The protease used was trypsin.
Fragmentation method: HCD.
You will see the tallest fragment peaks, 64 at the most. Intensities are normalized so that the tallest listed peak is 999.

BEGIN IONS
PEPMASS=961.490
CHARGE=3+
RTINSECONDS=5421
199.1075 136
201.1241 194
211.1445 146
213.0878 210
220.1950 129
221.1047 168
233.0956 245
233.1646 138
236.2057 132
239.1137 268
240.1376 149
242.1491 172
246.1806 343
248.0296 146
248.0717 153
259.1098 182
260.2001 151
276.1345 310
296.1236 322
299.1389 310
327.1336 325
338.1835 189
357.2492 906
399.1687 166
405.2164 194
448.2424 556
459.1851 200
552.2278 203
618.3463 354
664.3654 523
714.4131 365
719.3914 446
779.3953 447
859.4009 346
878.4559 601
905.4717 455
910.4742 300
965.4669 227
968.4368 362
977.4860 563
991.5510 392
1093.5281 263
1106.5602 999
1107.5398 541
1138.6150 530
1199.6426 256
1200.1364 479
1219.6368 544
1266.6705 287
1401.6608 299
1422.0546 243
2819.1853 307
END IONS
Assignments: 260.2001 y2 +LK; 357.2492 y3 +P; 664.3654 y6 +SGY; 779.3953 y7 +D; 878.4559 y8 +V; 991.5510 y9 +L; 1138.6150 y10 +F; 1266.6705 y11 +Q; 327.1336 b2 +YY; 859.4009 b6; 299.1389 a2; 405.2164 internal YIQ
Assignment: YYIQQYPDTTPVFQFLVDSGYPLK
How sure: very likely, 90%
Other candidates: none
Modifications: none | Calculated monoisotopic mass: 2881.4214 Da | Share of listed intensity explained: 30% | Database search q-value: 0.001 | Precursor neutral mass: 2881.448 Da | Order not shown by the fragments: I3-Y6, P7-F13, S19-Y21, L23-K24